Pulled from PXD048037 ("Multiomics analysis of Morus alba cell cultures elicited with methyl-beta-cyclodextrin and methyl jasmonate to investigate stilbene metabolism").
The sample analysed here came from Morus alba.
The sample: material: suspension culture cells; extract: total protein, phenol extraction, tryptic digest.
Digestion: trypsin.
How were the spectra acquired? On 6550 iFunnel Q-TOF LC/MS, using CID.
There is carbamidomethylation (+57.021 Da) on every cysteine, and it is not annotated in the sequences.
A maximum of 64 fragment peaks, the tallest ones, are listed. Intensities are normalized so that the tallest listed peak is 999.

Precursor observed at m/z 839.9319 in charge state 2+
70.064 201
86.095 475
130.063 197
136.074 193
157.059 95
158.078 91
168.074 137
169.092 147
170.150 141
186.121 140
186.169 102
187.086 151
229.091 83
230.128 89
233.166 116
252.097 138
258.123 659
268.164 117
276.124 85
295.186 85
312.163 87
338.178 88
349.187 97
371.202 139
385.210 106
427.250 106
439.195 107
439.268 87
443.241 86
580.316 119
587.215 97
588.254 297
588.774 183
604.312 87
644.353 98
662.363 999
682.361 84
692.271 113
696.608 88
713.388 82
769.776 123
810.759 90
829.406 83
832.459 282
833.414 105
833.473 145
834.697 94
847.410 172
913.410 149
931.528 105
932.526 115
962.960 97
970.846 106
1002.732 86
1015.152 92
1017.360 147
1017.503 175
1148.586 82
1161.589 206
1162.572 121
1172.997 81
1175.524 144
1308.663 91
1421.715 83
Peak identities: 338.178 (y2 +YR) | 662.363 (y5 +PIN) | 832.459 (y7 +GI) | 931.528 (y8 +V) | 1161.589 (y10 +DD) | 1308.663 (y11 +F) | 1421.715 (y12 +L) | 258.123 (b2 +AW) | 371.202 (b3 +L) | 847.410 (b7) | 1017.503 (b9 +GI) | 230.128 (a2) | 268.164 (internal-GIP) | 385.210 (internal-DVGI) | 70.064 (P immonium) | 86.095 (L/I immonium) | 136.074 (Y immonium) | 932.526 (y8 M+1)
Best hit: AWLFDDVGIPINYR - 0.99
Elemental formula: C80H115N19O21
Monoisotopic mass: 1677.8515 Da
Error: -1.3 ppm
Cleavages seen: 7 of 13
Precursor neutral mass: 1677.849 Da
Stretches of unproven order: A1-W2, G8-I9, P10-N12, Y13-R14